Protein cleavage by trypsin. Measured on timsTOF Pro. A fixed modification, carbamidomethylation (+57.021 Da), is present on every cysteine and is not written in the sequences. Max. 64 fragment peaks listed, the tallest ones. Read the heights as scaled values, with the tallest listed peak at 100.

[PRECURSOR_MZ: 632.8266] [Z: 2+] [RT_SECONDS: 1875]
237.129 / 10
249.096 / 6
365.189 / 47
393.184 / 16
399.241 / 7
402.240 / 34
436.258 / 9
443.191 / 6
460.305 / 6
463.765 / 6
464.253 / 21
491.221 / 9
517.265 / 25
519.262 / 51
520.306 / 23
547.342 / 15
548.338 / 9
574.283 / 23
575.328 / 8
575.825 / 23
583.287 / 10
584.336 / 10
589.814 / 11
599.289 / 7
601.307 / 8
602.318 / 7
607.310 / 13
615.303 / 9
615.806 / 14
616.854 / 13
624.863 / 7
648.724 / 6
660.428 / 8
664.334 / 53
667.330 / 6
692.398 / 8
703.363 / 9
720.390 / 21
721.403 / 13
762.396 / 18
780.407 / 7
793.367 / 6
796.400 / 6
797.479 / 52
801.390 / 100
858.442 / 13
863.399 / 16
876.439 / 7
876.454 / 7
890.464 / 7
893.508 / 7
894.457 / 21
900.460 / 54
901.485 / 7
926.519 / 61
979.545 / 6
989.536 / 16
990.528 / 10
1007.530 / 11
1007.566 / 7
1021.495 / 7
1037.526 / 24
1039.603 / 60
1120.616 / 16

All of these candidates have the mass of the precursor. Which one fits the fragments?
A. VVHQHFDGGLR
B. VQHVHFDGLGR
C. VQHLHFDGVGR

Answer: B
Count the b and y ions that match: 7 for A, 11 for B and 7 for C.

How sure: near certain
Assignments: 402.240 (y4), 517.265 (y5), 664.334 (y6), 801.390 (y7), 900.460 (y8), 1037.526 (y9), 519.262 (y9++), 583.287 (y10++), 365.189 (b3), 464.253 (b4), 601.307 (b5), 863.399 (b7), 574.283 (y10-H2O++), 436.258 (a4), 237.129 (internal HV)